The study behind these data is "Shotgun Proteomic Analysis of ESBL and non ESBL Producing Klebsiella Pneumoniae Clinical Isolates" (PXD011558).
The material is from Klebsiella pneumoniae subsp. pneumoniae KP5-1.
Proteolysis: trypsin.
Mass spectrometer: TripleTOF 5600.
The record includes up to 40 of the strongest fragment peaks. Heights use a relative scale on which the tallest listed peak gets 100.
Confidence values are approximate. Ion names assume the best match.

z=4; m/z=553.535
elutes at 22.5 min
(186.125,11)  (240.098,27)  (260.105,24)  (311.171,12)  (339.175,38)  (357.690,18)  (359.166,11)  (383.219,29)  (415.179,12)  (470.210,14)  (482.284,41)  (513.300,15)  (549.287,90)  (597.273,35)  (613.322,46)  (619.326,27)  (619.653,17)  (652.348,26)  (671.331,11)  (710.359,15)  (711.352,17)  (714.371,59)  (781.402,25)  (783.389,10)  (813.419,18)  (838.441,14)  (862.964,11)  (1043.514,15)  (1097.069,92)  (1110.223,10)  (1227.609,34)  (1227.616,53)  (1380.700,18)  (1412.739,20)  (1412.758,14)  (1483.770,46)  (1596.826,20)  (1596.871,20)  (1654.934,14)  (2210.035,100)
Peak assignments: 383.219 [y3], 482.284 [y4], 613.322 [y5], 714.371 [y6], 357.690 [y6^2], 1043.514 [y9], 1227.616 [y11], 1412.739 [y13], 1483.770 [y14], 1596.871 [y15], 862.964 [y16^2], 619.326 [y17^3], 652.348 [y18^3], 240.098 [b2-NH3], 470.210 [b4-NH3], 597.273 [b5-H2O], 710.359 [b6-H2O], 711.352 [b6-NH3], 781.402 [b7-H2O], 838.441 [b8-H2O], 1380.700 [b13-H2O], 549.287 [precursor-NH3^4], 186.125 [int GK], 260.105 [int MQ], 415.179 [int PSTE], 619.653 [y17^3 M+1]
Proposed sequence: QQVMQIAGKPSTEVTMVHAR
Chance of being right: 99%
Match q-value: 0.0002
Stretches of unproven order: G8-K9, P10-S11, T12-V14, H18-R20